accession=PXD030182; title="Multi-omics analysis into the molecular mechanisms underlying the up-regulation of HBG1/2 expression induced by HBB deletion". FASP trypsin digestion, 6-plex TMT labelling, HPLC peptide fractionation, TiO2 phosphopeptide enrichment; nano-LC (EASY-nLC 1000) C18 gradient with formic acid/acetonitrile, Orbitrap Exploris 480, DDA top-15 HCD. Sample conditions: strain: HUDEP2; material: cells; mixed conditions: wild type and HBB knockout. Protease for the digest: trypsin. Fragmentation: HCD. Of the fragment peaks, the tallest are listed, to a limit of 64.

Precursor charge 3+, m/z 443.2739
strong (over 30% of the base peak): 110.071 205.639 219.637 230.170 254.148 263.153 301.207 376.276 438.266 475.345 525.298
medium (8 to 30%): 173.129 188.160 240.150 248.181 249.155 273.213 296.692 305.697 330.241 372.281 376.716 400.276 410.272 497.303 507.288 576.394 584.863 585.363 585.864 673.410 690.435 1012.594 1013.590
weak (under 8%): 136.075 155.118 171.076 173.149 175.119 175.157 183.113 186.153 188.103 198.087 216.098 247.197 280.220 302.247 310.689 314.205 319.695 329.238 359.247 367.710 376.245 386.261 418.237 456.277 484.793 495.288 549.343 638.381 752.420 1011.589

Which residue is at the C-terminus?
The residue is lysine (K).

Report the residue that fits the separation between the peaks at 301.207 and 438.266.
Gap 137.059: histidine (H), residue mass 137.059.

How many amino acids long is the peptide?
The peptide has 8 residues.

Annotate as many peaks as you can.
m/z 110.07: imm H
m/z 188.10: int(NT-CO)
m/z 198.09: int(NT-H2O)
m/z 216.10: int(NT)
m/z 219.64: b2²⁺
m/z 230.17: whole tag
m/z 254.15: b3-H2O²⁺
m/z 263.15: b3²⁺
m/z 273.21: a1
m/z 301.21: b1
m/z 310.69: b4-H2O²⁺
m/z 319.70: b4²⁺
m/z 359.25: y1-NH3
m/z 367.71: b5-H2O²⁺
m/z 376.28: y1
m/z 376.72: b5²⁺
m/z 410.27: a2
m/z 418.24: b6-H2O²⁺
m/z 438.27: b2
m/z 475.35: y2
m/z 497.30: a3
m/z 507.29: b3-H2O
m/z 525.30: b3
m/z 576.39: y3
m/z 638.38: b4
m/z 673.41: y4-NH3
m/z 690.44: y4
m/z 752.42: b5

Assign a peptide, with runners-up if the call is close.
(+229.16)-AHSLNTVK(+229.16), secure